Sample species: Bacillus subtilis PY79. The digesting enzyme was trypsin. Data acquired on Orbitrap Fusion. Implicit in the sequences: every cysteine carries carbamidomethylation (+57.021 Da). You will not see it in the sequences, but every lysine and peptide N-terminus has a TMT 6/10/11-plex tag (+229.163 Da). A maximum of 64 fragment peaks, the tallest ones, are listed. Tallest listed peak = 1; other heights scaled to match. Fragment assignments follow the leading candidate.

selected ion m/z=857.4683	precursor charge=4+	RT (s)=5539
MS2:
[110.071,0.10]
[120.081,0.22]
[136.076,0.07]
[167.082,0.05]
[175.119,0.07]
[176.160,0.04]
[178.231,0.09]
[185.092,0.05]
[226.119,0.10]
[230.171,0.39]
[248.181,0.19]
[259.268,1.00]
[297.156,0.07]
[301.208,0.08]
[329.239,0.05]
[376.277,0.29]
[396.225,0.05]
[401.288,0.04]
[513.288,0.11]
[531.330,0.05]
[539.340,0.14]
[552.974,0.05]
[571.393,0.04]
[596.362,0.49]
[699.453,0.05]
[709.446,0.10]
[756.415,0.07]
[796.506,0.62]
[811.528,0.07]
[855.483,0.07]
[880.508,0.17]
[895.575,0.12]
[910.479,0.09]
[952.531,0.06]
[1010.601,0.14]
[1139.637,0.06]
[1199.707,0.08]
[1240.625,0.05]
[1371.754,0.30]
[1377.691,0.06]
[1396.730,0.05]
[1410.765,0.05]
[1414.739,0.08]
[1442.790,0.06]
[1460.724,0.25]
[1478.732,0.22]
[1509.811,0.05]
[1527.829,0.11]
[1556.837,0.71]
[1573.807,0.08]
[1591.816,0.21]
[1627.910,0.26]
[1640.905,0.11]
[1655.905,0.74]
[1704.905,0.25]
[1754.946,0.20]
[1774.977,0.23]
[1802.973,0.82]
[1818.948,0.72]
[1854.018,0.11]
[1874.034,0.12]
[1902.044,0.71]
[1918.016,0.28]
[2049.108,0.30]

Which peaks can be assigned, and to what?
110.071 is imm. H, 136.076 is imm. Y, 175.119 is y1+, 230.171 is intact tag, 297.156 is internal PQA, 329.239 is b1+, 396.225 is internal VPQA, 401.288 is y3+, 571.393 is y5+, 699.453 is y6+, 756.415 is b4+, 796.506 is y7+, 855.483 is b5+, 895.575 is y8+, 1010.601 is y9+, 1139.637 is y10+, 1240.625 is b8+, 1377.691 is b9+, 1410.765 is y13+, 1414.739 is b10-CH4SO+, 1460.724 is b10-H2O+, 1478.732 is b10+, 1527.829 is b11-CH4SO+, 1573.807 is b11-H2O+, 1591.816 is b11+, 1640.905 is b12-CH4SO+, 1704.905 is b12+, 1754.946 is b13-CH4SO+, 1818.948 is b13+, 1854.018 is b14-CH4SO+, 1918.016 is b14+

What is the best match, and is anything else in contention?
VYTYVM[+15.9949]HTHTLLNVVAAEEDVPQAVLIR (0.90)
Probable co-eluting peptide: APDSEIKGDANVFVFPSLEAGNIGYK, charge 4, m/z 857.23; its peaks: 376.277 is y1+, 513.288 is b3+, 539.340 is y2+, 596.362 is y3+, 709.446 is y4+, 880.508 is y6+, 1199.707 is b7+, 1371.754 is b9+, 1442.790 is b10+, 1556.837 is b11+, 1655.905 is b12+, 1802.973 is b13+, 1902.044 is b14+, 2049.108 is b15+